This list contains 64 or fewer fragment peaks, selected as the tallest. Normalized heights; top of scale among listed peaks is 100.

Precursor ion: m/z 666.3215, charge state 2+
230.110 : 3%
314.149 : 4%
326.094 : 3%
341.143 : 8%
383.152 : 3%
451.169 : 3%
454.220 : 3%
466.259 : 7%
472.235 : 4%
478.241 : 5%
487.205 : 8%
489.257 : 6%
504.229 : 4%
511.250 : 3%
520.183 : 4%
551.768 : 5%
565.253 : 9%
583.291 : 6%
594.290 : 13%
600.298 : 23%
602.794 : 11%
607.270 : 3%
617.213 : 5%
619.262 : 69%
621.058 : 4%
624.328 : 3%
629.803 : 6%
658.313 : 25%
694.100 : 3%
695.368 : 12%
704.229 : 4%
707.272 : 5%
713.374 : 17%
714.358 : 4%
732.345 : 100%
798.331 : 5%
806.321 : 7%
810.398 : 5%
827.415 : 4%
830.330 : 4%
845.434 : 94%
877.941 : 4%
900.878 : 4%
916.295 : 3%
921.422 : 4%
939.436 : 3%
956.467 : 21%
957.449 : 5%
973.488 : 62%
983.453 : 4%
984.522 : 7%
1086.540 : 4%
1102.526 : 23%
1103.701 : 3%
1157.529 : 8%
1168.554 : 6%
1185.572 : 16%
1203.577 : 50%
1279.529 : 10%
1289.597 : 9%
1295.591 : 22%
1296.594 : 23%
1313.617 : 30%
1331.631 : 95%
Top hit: GATEQLLDEAER [0.99]
Modified residues: none
Calculated mass: 1330.6365 Da
Explained intensity: 69%
Protein match: T-complex protein 1 subunit beta (PDIGIT_LOCUS14949, A0A9W4XRN8)
Organism: Periconia digitata
Observed mass: 1330.628 Da
Annotation:
  230.110 b3
  341.143 b4-H2O
  472.235 TEQL internal
  478.241 y8-H2O²⁺
  487.205 b5
  504.229 y4
  551.768 y9²⁺
  600.298 b6
  619.262 y5
  695.368 b7-H2O
  713.374 b7
  732.345 y6
  810.398 b8-H2O
  827.415 y7-H2O
  845.434 y7
  939.436 b9-H2O
  956.467 y8-NH3
  957.449 b9
  973.488 y8
  1102.526 y9
  1157.529 b11
  1185.572 y10-H2O
  1203.577 y10
  1331.631 precursor

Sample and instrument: Species of origin: Periconia digitata. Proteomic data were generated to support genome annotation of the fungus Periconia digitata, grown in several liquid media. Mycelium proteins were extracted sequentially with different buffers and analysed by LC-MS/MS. Sample conditions: strain: Y3 (CNCM I-4278); material: mycelium. Cleavage enzyme: trypsin. Spectra were acquired on timsTOF Pro.